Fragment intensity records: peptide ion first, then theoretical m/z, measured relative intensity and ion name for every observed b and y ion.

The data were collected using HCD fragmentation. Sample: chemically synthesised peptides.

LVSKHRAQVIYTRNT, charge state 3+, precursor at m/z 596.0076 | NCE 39
120.07 : 2 y1; 213.16 : 13 b2; 300.19 : 2 b3; 460.77 : 6 b8^2; 491.26 : 7 y4; 510.31 : 4 b9^2; 611.34 : 10 y10^2; 654.32 : 22 y5
679.87 : 43 y11^2; 743.92 : 15 y12^2; 767.40 : 15 y6; 787.43 : 100 y13^2; 836.97 : 16 y14^2; 866.47 : 6 y7; 920.54 : 5 b8; 994.53 : 4 y8
1065.57 : 9 y9

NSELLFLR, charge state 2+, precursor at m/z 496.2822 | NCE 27
175.12 : 17 y1; 202.08 : 56 b2; 288.20 : 17 y2; 331.12 : 34 b3; 331.22 : 2 y5^2; 435.27 : 68 y3; 548.36 : 93 y4; 557.29 : 2 b5
661.44 : 100 y5; 790.48 : 81 y6; 877.51 : 20 y7

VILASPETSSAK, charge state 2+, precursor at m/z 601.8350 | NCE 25
213.16 : 71 b2; 326.24 : 25 b3; 360.18 : 3 y7^2; 392.21 : 1 y4; 397.28 : 10 b4; 403.70 : 8 y8^2; 484.31 : 5 b5; 493.26 : 2 y5
495.76 : 13 y10^2; 552.30 : 4 y11^2; 719.36 : 41 y7; 806.39 : 50 y8; 877.43 : 55 y9; 990.51 : 100 y10; 1103.59 : 2 y11

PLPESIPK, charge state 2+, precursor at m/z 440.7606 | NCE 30
147.11 : 17 y1; 211.14 : 33 b2; 244.17 : 44 y2; 335.69 : 29 y6^2; 357.25 : 3 y3; 392.23 : 4 y7^2; 444.28 : 10 y4; 524.27 : 3 b5
573.32 : 5 y5; 670.38 : 100 y6; 783.46 : 7 y7

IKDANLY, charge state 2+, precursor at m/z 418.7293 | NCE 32
182.08 : 100 y1; 242.19 : 8 b2; 271.65 : 1 b5^2; 295.17 : 8 y2; 357.21 : 8 b3; 409.21 : 5 y3; 428.25 : 6 b4; 480.25 : 6 y4
542.29 : 37 b5; 655.38 : 10 b6; 723.37 : 13 y6

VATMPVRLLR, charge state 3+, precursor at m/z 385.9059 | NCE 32
171.11 : 12 b2; 175.12 : 35 y1; 272.16 : 1 b3; 288.20 : 3 y2; 377.26 : 35 y6^2; 401.29 : 4 y3; 442.78 : 15 y7^2; 493.30 : 82 y8^2
528.82 : 100 y9^2; 753.51 : 9 y6; 868.51 : 2 b8; 884.55 : 1 y7

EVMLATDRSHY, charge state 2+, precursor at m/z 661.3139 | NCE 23
182.08 : 7 y1; 229.12 : 50 b2; 319.14 : 10 y2; 360.16 : 54 b3; 406.17 : 5 y3; 425.20 : 5 y7^2; 473.24 : 17 b4; 481.74 : 18 y8^2
544.28 : 10 b5; 547.26 : 100 y9^2; 562.27 : 31 y4; 570.78 : 85 b10^2; 596.79 : 16 y10^2; 645.33 : 2 b6; 677.30 : 16 y5; 760.35 : 5 b7
778.35 : 55 y6; 849.38 : 83 y7; 916.46 : 5 b8; 962.47 : 43 y8; 1003.49 : 11 b9; 1093.51 : 33 y9

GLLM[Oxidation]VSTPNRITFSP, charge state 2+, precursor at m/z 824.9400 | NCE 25
116.07 : 49 y1; 171.11 : 4 b2; 203.10 : 93 y2; 284.20 : 26 b3; 350.17 : 11 y3; 431.23 : 47 b4; 451.22 : 6 y4; 530.30 : 47 b5
543.29 : 8 b10^2; 599.83 : 8 b11^2; 617.33 : 18 b6; 650.36 : 26 b12^2; 683.35 : 12 y12^2; 718.38 : 21 b7; 723.89 : 29 b13^2; 739.89 : 8 y13^2
767.41 : 71 b14^2; 834.45 : 4 y7; 931.50 : 100 y8; 1032.55 : 37 y9; 1085.58 : 8 b10; 1119.58 : 83 y10; 1198.66 : 27 b11; 1218.65 : 31 y11
1299.71 : 27 b12; 1365.68 : 9 y12; 1446.78 : 40 b13; 1533.81 : 15 b14

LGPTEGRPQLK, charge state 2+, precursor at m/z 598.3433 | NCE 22
147.11 : 12 y1; 171.11 : 3 b2; 260.20 : 3 y2; 268.17 : 2 b3; 369.21 : 2 b4; 468.75 : 3 b9^2; 485.31 : 6 y4; 498.26 : 7 b5
513.29 : 100 y9^2; 525.29 : 8 b10^2; 541.80 : 53 y10^2; 698.43 : 16 y6; 711.38 : 8 b7; 827.47 : 8 y7; 928.52 : 6 y8; 936.49 : 3 b9
1025.57 : 3 y9; 1049.57 : 9 b10

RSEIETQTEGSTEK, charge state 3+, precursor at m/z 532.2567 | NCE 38
147.11 : 24 y1; 244.14 : 6 b2; 276.16 : 16 y2; 308.16 : 3 b5^2; 358.68 : 9 b6^2; 373.18 : 100 b3; 377.20 : 20 y3; 464.24 : 13 y4
473.24 : 2 b8^2; 486.27 : 90 b4; 521.26 : 53 y5; 615.31 : 89 b5; 650.30 : 25 y6; 716.36 : 16 b6; 751.35 : 36 y7; 844.42 : 12 b7
879.41 : 3 y8; 980.45 : 2 y9

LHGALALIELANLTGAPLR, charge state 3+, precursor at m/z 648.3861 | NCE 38
175.12 : 25 y1; 251.15 : 16 b2; 288.20 : 12 y2; 308.17 : 6 b3; 338.71 : 5 b7^2; 379.21 : 12 b4; 385.26 : 24 y3; 395.25 : 8 b8^2
456.29 : 11 y4; 459.77 : 13 b9^2; 492.29 : 13 b5; 513.31 : 60 y5; 516.32 : 4 b10^2; 563.33 : 47 b6; 614.36 : 100 y6; 676.41 : 90 b7
727.45 : 23 y7; 789.50 : 31 b8; 841.49 : 43 y8; 912.53 : 26 y9; 918.54 : 56 b9; 1025.61 : 9 y10; 1031.62 : 5 b10; 1102.66 : 5 b11
1154.65 : 5 y11; 1216.70 : 3 b12

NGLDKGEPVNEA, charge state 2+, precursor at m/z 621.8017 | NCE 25
172.07 : 16 b2; 219.10 : 14 y2; 285.16 : 30 b3; 333.14 : 39 y3; 400.18 : 6 b4; 406.20 : 16 b8^2; 455.74 : 3 b9^2; 512.76 : 29 b10^2
528.28 : 5 b5; 529.26 : 60 y5; 536.27 : 3 y10^2; 577.28 : 64 b11^2; 585.30 : 4 b6; 714.34 : 100 b7; 811.39 : 7 b8; 843.42 : 3 y8
910.46 : 96 b9; 958.45 : 30 y9; 1024.51 : 45 b10; 1071.53 : 6 y10